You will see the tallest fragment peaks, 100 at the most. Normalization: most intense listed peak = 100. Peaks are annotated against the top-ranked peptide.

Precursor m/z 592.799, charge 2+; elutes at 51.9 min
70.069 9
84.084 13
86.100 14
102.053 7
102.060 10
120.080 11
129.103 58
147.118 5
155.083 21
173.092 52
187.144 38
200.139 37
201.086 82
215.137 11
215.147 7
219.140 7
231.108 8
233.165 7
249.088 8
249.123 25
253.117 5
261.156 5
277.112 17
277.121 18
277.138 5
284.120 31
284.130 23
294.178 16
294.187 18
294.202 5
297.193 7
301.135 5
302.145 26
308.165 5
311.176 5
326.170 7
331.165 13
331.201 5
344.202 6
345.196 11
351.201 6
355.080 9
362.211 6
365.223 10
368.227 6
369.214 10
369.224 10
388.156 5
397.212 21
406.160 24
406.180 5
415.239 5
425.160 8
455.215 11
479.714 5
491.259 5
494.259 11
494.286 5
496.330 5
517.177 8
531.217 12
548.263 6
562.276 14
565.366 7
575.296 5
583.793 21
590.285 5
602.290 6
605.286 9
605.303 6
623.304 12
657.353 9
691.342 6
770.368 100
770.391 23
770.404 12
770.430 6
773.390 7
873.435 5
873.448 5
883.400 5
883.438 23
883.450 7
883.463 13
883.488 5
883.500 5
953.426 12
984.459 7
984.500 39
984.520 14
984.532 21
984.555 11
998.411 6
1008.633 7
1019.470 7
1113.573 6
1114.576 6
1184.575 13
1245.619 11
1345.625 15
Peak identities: 102.053 (imm. E) | 120.080 (imm. F) | 173.092 (a2) | 201.086 (b2) | 284.120 (b3-H2O) | 294.178 (y2) | 365.223 (y3) | 397.212 (b4-H2O) | 406.160 (int(FEE)) | 494.259 (y4) | 548.263 (y9-H2O^2) | 562.276 (b5) | 583.793 (p-H2O^2) | 605.286 (y5-H2O) | 623.304 (y5) | 691.342 (b6) | 770.368 (y6) | 883.450 (y7) | 984.500 (y8) | 1184.575 (p)
Sequence: AETIFEEAKF [0.99]
Mods: none | Elemental formula: C55H81N11O18 | Monoisotopic mass: 1183.5761 Da | Matched intensity: 37% | Bond coverage: 7 of 9 | From protein: Solute carrier family 2, facilitated glucose transporter member 8 (SLC2A8, Q9NY64) | Location: 279-288 | Taxon: Homo sapiens | Neutral mass: 1183.583 Da | Stretches of unproven order: A1-E2, K9-F10

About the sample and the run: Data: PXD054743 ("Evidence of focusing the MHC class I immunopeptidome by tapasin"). The analysed material came from Homo sapiens. Conditions of this sample: strain: LCL 721.220; material: B-lymphoblast cell line; genotype: HLA-B*44:05 with tapasin; extract: MHC class I immunoaffinity purified peptides, acid eluted; fraction: 4. Digestion protocol: none (no protease). The mass spectrometer was TripleTOF 5600.